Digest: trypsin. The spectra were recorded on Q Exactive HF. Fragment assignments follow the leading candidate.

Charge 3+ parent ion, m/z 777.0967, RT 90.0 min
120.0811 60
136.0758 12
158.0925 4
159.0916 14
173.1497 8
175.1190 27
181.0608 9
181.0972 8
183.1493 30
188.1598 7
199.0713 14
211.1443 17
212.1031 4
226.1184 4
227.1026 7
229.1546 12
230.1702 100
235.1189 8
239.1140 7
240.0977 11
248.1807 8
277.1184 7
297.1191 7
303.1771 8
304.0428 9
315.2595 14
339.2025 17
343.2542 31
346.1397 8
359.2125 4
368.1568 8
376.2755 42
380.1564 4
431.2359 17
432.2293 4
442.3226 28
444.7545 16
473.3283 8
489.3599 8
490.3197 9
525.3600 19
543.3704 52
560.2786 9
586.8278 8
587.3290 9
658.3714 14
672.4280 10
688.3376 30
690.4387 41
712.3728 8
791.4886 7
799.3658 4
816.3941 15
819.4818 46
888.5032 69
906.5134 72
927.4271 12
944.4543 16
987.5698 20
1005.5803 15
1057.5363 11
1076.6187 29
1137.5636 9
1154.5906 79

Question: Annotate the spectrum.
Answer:
ion	m/z
y1	175.1190
y2	303.1771
y3	431.2359
y4	560.2786
y6	688.3376
y7	816.3941
y8	944.4543
y9	1057.5363
y10	1154.5906
b1	343.2542
b2	442.3226
b3	543.3704
b4	690.4387
b5	819.4818
b6	906.5134
b7	1005.5803
b8	1076.6187
y1-NH3	158.0925
y7-NH3	799.3658
y8-NH3	927.4271
y10-NH3	1137.5636
b3-H2O	525.3600
b4-H2O	672.4280
b6-H2O	888.5032
b7-H2O	987.5698
a1	315.2595
a5	791.4886
internal-PL-CO	183.1493
internal-PL	211.1443
internal-FE	277.1184
internal-PLQ	339.2025
imm(F)	120.0811
intact tag	230.1702

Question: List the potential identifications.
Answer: [+229.1629]-LVTFESVAVPLQQGAEQQR
Estimated probability: 99%

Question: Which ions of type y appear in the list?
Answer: y1, y2, y3, y4, y6, y7, y8, y9 and y10.

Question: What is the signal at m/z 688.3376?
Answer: You are looking at y6 at m/z 688.3376, which corresponds to the last 6 residues (GAEQQR), charge 1+.

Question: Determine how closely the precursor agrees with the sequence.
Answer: Compared with the calculated m/z (777.0953), the error amounts to +1.8 ppm.